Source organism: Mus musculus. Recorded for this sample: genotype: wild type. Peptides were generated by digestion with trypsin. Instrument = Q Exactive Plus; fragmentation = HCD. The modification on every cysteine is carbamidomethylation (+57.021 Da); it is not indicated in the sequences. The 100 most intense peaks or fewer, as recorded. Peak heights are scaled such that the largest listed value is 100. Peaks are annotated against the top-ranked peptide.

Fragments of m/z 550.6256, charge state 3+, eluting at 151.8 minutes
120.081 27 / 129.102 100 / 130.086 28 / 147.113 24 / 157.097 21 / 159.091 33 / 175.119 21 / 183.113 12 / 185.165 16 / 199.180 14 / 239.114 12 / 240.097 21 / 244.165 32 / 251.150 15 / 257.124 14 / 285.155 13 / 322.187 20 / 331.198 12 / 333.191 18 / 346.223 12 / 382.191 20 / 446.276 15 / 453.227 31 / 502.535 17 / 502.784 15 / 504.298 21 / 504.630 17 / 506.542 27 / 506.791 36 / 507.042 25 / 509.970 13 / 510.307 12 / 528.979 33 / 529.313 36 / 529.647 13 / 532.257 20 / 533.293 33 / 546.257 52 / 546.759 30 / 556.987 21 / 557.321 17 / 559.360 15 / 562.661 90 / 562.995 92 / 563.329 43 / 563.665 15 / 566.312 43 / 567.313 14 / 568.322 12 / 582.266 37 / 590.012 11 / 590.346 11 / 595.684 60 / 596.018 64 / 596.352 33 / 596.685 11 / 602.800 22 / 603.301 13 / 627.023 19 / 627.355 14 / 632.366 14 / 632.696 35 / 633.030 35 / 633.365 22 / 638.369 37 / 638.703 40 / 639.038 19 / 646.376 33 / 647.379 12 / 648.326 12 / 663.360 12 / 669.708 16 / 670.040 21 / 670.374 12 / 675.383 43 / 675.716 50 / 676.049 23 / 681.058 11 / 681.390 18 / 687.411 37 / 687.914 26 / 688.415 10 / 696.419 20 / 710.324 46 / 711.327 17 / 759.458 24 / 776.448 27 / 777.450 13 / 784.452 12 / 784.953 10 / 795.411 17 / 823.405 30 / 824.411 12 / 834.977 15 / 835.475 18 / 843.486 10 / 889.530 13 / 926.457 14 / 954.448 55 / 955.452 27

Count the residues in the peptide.
Residues: 12.

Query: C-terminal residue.
Lysine, symbol K.

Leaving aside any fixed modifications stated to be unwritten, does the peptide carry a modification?
Modifications to report: none.

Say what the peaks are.
129.102: y1-H2O, 954.448: b7, 546.257: b8^2+, 710.324: b5, 582.266: b4, 159.091: imm W, 546.759: b8^2+ 13C, 823.405: b6, 130.086: y1-NH3, 955.452: b7 13C, 120.081: imm F, 147.113: y1, 602.800: b9^2+, 696.419: y5, 382.191: internal LMH, 333.191: y2, 711.327: b5 13C, 795.411: a6, 446.276: y3, 559.360: y4, 926.457: a7, 603.301: b9^2+ 13C, 824.411: b6 13C

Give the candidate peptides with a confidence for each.
FRYDQLMHLLWK
P(correct): 99%

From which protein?
NADH-ubiquinone oxidoreductase chain 1 (Mtnd1, P03888), residues 280 to 291 (other genes whose proteins hold it: 2).